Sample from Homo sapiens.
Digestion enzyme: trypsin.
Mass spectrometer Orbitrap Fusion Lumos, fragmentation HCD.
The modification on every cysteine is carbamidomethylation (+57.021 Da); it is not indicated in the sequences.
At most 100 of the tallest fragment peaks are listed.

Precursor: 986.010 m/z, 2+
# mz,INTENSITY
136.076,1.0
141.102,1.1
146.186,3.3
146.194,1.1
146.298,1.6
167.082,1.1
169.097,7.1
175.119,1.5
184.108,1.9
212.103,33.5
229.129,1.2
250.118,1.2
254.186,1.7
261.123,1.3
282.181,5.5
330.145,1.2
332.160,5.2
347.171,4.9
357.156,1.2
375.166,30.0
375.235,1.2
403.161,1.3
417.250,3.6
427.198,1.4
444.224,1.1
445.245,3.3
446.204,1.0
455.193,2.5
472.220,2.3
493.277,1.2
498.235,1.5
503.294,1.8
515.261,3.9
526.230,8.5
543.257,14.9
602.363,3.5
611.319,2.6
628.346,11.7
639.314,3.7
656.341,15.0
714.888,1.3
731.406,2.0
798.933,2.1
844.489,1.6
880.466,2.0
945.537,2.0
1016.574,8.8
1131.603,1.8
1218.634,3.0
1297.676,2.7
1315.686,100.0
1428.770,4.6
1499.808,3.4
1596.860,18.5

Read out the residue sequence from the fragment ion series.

With m/z 986.010 and charge 2+, the precursor has a neutral mass of 1970.005 Da.

The y-ion series, read from the C-terminus, with a start of 19.018 (water plus a proton):
y1 175.119: +156.101 = R
y3 375.235: +200.116 = possibly L/I + S, or T + V (order not shown)
y4 503.294: +128.059 = Q
y5 602.363: +99.069 = V
y6 731.406: +129.043 = E
y7 844.489: +113.083 = L/I
y8 945.537: +101.048 = T
y9 1016.574: +71.037 = A
y10 1131.603: +115.029 = D
y11 1218.634: +87.031 = S
y12 1315.686: +97.052 = P
y13 1428.770: +113.084 = L/I
y14 1499.808: +71.038 = A
y15 1596.860: +97.052 = P
Subtract the last y ion from the whole peptide (MH+): 374.15 = an open gap

The b ions, taken from the N-terminus, build up from a proton (1.007):
b2 212.103: +211.096 = possibly N + P (order not shown)
b3 375.166: +163.063 = Y
b4 472.220: +97.054 = P
b5 543.257: +71.037 = A
b6 656.341: +113.084 = L/I

These steps get as far as [211.096]YPALPSDATLEVQ[200.116]R, leaving the gaps open. Read L as L or I.

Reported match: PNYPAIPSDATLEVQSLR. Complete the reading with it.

PN weighs 211.096, for the gap of 211.096.
SL weighs 200.116, for the gap of 200.116.
Its calculated mass is 1970.011 Da, and the precursor gives 1970.005.

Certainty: firm
Assignments: 1315.69 y12 | 212.10 b2 | 375.17 b3 | 1596.86 y15 | 656.34 b6 | 543.26 b5 | 628.35 a6 | 1016.57 y9 | 526.23 b5-NH3 | 169.10 int. PA | 282.18 int. PAI | 332.16 int. YPA | 347.17 a3 | 1428.77 y13 | 515.26 a5 | 639.31 b6-NH3 | 602.36 y5 | 1499.81 y14 | 445.25 int. YPAI | 1218.63 y11 | 1297.68 y12-H2O | 455.19 b4-NH3 | 472.22 b4 | 798.93 y15^2 | 880.47 y16^2 | 945.54 y8 | 731.41 y6 | 184.11 a2 | 1131.60 y10 | 503.29 y4 | 844.49 y7 | 175.12 y1 | 261.12 int. YP | 714.89 y13^2 | 357.16 b3-H2O | 375.24 y3 | 444.22 a4 | 141.10 int. PA-CO | 136.08 Y immonium | 446.20 int. NYPA